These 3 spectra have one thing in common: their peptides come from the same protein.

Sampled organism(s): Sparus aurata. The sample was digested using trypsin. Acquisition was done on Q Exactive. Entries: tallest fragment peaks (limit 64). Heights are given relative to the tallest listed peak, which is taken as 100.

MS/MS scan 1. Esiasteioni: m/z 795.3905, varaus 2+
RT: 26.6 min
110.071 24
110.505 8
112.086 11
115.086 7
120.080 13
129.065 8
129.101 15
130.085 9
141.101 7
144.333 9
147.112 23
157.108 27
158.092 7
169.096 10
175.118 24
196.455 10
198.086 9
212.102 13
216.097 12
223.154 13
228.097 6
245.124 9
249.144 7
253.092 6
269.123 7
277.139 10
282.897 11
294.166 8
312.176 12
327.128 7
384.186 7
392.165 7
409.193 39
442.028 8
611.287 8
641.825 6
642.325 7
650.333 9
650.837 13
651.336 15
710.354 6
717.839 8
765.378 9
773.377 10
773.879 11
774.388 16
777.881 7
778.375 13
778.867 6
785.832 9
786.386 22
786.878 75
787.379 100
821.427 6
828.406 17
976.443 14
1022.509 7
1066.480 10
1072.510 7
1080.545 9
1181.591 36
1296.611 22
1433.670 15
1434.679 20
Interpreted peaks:
y1 +R: 175.118
y9: 1080.545
y10 +T: 1181.591
y11 +D: 1296.611
y12 +H: 1433.670
b2 +RH: 294.166
b3 +D: 409.193
b6 +TSL: 710.354
b9 +SFQ: 1072.510
y1-H2O: 157.108
y1-NH3: 158.092
y2-NH3: 245.124
b2-NH3: 277.139
b3-NH3: 392.165
prec-H2O++: 786.386
prec-NH3++: 786.878
imm. H: 110.071
imm. R-NH3: 112.086
imm. F: 120.080
prec-NH3++ isotope: 787.379
y12 isotope: 1434.679
Possible peptides:
1) RHDTSLSFQQQSR (confidence 99%)

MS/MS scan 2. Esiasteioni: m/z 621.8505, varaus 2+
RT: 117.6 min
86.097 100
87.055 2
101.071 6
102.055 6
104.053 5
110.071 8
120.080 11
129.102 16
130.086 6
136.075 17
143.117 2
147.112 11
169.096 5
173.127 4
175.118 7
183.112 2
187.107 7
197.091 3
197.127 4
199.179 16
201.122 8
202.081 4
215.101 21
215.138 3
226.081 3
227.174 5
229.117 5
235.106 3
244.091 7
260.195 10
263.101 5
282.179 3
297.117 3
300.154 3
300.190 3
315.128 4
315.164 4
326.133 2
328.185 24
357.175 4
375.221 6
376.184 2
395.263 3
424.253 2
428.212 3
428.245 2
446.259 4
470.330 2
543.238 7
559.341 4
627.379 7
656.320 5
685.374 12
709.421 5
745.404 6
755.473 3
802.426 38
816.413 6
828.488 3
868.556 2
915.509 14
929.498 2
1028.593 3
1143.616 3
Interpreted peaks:
y1 +K: 147.112
y2 +I: 260.195
y3 +D: 375.221
y4 +A: 446.259
y5 +L: 559.341
y7 +GE: 745.404
y8 +G: 802.426
y9 +L: 915.509
y10 +L: 1028.593
y11 +D: 1143.616
b2 +VD: 215.101
b3 +L: 328.185
y1-H2O: 129.102
y1-NH3: 130.086
y4-H2O: 428.245
b2-H2O: 197.091
a2: 187.107
a3: 300.190
int(LL-CO): 199.179
int(DL-CO): 201.122
int(GGE-H2O): 226.081
int(LL): 227.174
int(DL): 229.117
int(GGE): 244.091
int(GEL): 300.154
int(LGGE): 357.175
imm. L/I: 86.097
imm. E: 102.055
Possible peptides:
1) VDLLGGELADIK (confidence 99%)

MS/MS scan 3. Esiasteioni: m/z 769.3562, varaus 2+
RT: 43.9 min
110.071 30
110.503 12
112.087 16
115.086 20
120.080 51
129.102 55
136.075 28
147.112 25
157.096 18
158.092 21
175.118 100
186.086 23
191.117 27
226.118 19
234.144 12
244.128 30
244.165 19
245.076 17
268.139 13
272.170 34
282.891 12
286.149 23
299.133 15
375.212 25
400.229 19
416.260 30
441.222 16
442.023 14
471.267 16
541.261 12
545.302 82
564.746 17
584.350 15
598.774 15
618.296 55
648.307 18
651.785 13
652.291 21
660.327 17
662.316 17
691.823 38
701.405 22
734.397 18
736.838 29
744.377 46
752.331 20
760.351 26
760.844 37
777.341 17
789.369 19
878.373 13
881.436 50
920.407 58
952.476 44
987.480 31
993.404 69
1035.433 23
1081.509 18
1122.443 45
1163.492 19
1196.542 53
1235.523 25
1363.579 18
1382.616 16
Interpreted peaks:
y1 +R: 175.118
y3 +IQ: 416.260
y4 +E: 545.302
y5 +D: 660.327
y6 +E: 789.369
y7 +M: 920.407
y8 +D: 1035.433
y9 +Q: 1163.492
b3 +FAR: 375.212
b5 +QD: 618.296
b7 +ME: 878.373
b8 +D: 993.404
b9 +E: 1122.443
b10 +I: 1235.523
b11 +Q: 1363.579
y1-NH3: 158.092
y2-NH3: 286.149
y10-NH3++: 651.785
a2: 191.117
prec-H2O++: 760.351
prec-NH3++: 760.844
int(ED): 245.076
imm. R-NH3: 112.087
imm. F: 120.080
y10-NH3++ isotope: 652.291
Possible peptides:
1) FARQDMEDEIQR (confidence 99%)
Likely also present: GVSVDEAHC(+57.02)LAGAPR (2+, m/z 769.87): b2 157.096, b3 244.128, y2 272.170, y4 400.229, y5 471.267, y6 584.350, y7 744.377, y8 881.436, y9 952.476, y10 1081.509, y11 1196.542

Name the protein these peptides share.
Envoplakin a (evpla, A0A671YGU6).